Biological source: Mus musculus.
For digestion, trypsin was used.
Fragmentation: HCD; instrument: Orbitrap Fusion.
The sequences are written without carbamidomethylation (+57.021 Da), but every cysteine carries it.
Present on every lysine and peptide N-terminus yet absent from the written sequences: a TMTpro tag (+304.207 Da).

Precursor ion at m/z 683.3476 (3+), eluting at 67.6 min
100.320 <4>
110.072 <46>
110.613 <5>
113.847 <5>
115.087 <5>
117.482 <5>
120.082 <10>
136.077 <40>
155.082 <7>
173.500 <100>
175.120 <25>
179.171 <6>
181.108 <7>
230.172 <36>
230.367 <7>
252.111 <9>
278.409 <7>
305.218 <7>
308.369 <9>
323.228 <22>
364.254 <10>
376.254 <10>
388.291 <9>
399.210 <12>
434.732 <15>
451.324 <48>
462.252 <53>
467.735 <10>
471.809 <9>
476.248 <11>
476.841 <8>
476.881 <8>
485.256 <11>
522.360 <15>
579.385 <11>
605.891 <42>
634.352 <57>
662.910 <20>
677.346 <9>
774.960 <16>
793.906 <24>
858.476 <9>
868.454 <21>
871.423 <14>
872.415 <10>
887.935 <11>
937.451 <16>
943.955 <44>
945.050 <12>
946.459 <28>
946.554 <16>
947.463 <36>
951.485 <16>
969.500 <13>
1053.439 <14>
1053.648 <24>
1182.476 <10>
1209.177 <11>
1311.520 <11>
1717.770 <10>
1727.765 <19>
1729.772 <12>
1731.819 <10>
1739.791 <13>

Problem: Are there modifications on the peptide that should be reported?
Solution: No reportable modification.

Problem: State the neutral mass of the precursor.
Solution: The calculation (m/z − 1.00728) × 3 returns 2047.021 Da.

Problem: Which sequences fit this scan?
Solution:
1) KEESMEEDMGVR: 0.98

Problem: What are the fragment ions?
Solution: 175.12 y1; 462.25 y4; 1053.44 y9; 1182.48 y10; 1311.52 y11; 793.91 b8++; 887.94 b10++; 937.45 b11++; 677.35 precursor-H2O+++; 305.22 cleaved tag

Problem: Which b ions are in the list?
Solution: b8, b10 and b11.